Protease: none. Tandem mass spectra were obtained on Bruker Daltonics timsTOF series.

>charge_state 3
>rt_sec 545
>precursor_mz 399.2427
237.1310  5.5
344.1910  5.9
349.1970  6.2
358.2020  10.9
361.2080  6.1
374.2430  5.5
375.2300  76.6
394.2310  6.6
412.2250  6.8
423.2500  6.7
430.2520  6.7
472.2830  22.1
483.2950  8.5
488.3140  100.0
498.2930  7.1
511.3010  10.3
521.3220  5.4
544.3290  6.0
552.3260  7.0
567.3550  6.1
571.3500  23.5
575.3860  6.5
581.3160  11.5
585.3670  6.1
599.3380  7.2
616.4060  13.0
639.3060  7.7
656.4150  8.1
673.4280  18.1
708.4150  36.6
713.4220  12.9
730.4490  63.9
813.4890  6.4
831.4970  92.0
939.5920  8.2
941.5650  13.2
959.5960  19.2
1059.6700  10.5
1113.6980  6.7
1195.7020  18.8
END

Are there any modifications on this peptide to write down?
Nope.

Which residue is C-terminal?
Arginine, i.e. R.

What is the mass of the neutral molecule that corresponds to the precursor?
The neutral mass is 1194.706 Da, from (m/z − 1.00728) × 3.

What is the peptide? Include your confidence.
HVKTGGKISLR, probability 0.99

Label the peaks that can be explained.
237.1310 is b2; 344.1910 is int(KTGG); 358.2020 is y3-NH3; 375.2300 is y3; 488.3140 is y4; 511.3010 is b10++; 521.3220 is y10-NH3++; 616.4060 is y5; 673.4280 is y6; 708.4150 is b7; 713.4220 is y7-NH3; 730.4490 is y7; 813.4890 is y8-H2O; 831.4970 is y8; 941.5650 is y9-H2O; 959.5960 is y9; 1195.7020 is prec